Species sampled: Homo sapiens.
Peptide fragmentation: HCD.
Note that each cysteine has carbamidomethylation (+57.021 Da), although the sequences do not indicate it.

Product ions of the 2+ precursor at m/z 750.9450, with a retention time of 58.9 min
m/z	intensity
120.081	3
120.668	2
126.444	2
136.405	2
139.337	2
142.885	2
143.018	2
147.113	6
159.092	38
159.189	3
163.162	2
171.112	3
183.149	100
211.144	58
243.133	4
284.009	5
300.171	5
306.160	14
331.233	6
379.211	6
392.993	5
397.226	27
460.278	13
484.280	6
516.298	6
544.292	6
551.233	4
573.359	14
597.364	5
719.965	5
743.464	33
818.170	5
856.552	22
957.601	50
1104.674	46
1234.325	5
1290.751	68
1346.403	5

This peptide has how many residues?
The peptide has 13 residues.

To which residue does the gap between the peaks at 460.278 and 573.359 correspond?
Taking the difference yields 113.081, in agreement with leucine or isoleucine (L/I), residue mass 113.084.

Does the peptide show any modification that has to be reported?
No, none.

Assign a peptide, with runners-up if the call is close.
PIWFTLGILEALK [almost certain, 99%]

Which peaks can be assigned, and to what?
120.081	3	imm. F
120.668	2	none
126.444	2	none
136.405	2	none
139.337	2	none
142.885	2	none
143.018	2	none
147.113	6	y_1
159.092	38	imm. W
159.189	3	none
163.162	2	none
171.112	3	int(LG)
183.149	100	a_2
211.144	58	b_2
243.133	4	int(LE)
284.009	5	none
300.171	5	int(IW)
306.160	14	none
331.233	6	y_3
379.211	6	b_3-H2O
392.993	5	none
397.226	27	b_3
460.278	13	y_4
484.280	6	none
516.298	6	a_4
544.292	6	b_4
551.233	4	none
573.359	14	y_5
597.364	5	none
719.965	5	none
743.464	33	y_7
818.170	5	none
856.552	22	y_8
957.601	50	y_9
1104.674	46	y_10
1234.325	5	none
1290.751	68	y_11
1346.403	5	none